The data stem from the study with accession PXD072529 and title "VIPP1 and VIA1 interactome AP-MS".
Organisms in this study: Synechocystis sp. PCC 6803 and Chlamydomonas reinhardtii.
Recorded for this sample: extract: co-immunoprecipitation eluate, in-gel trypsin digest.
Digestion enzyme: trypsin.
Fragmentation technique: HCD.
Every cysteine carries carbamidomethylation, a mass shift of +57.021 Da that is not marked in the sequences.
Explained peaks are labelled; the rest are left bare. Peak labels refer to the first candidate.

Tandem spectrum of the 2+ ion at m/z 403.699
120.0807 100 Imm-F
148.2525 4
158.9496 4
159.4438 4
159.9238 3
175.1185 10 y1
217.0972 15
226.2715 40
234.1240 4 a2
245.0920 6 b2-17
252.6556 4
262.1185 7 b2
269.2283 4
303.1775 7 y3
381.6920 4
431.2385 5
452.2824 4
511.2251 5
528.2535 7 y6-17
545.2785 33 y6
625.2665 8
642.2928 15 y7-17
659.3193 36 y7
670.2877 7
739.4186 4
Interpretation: FNGNAAGR
Match probability: 0.95
Other possibilities: -
Chemical formula: C33H51N13O11
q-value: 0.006
Species: Chlamydomonas reinhardtii
Precursor neutral mass: 805.383 Da
Order taken from the database: G3-A5, A6-G7